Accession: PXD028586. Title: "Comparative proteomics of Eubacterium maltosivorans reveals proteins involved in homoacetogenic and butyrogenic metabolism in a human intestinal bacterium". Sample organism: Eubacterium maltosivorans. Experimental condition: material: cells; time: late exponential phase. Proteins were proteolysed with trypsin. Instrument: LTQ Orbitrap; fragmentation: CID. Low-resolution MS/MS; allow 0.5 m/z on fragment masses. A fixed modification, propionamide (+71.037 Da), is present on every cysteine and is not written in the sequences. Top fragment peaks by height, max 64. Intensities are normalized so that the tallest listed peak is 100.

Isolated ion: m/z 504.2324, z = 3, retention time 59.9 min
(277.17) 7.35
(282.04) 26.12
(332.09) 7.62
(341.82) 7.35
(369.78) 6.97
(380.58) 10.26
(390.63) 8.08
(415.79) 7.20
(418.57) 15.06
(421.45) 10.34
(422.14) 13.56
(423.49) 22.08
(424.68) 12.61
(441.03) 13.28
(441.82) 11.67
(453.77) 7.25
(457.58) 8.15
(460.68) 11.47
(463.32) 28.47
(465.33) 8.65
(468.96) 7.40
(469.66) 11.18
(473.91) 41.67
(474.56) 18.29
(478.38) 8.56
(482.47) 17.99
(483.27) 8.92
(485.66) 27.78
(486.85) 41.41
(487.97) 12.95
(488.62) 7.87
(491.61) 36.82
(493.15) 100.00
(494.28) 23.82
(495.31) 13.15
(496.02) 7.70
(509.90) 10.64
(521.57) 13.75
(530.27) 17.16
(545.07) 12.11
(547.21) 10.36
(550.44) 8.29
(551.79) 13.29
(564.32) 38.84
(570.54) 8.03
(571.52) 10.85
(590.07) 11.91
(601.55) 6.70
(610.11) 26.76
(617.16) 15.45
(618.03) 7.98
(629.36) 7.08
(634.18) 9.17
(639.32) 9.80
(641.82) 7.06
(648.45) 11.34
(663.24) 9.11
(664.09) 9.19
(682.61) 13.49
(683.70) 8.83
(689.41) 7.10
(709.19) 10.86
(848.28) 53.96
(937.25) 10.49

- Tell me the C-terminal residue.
  Residue: lysine (K).

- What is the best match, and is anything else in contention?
  1. QENFAEEVAAQM(+15.99)K	99%

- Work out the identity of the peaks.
  493.15: y(4), 848.28: b(7), 473.91: b(8)^2+, 564.32: y(5), 494.28: y(4) isotope, 422.14: y(3), 590.07: b(5), 509.90: b(9)^2+, 547.21: y(5)-NH3, 663.24: y(6), 465.33: b(8)-H2O^2+, 570.54: y(10)^2+, 332.09: y(6)^2+, 277.17: y(2)-NH3, 415.79: b(7)-H2O^2+

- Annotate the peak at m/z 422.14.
  The peak at m/z 422.14 is the ion y(3), which here means the last 3 residues (QMK), charge 1+.